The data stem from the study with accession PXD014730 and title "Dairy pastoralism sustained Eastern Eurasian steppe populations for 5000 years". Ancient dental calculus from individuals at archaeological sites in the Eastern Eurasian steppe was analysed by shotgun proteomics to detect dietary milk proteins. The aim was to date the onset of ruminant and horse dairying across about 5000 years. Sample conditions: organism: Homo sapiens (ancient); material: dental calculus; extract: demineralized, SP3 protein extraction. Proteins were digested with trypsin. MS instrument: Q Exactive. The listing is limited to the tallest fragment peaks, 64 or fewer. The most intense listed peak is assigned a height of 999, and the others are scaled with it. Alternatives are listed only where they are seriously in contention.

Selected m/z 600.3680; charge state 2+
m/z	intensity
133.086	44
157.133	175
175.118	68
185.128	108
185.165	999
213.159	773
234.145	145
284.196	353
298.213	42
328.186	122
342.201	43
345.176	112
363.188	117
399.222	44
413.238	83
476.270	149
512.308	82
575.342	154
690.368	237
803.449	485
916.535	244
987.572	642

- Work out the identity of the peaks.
  185.17 → a2
213.16 → b2
987.57 → y9
803.45 → y7
284.20 → b3
916.54 → y8
690.37 → y6
157.13 → int(LA-CO)
575.34 → y5
476.27 → y4
234.15 → y2
328.19 → int(LDV)
363.19 → y3
345.18 → y3-H2O
185.13 → int(LA)
413.24 → int(AILD)
342.20 → int(ILD)
298.21 → int(LAI)

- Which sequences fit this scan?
  1. VLAILDVLESK 0.99

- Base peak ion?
  m/z: 185.165 | Ion: a2 | Description: the first 2 residues (VL), charge 1+, minus CO

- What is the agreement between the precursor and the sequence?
  With a calculated m/z of 600.3659, the error comes to +3.5 ppm.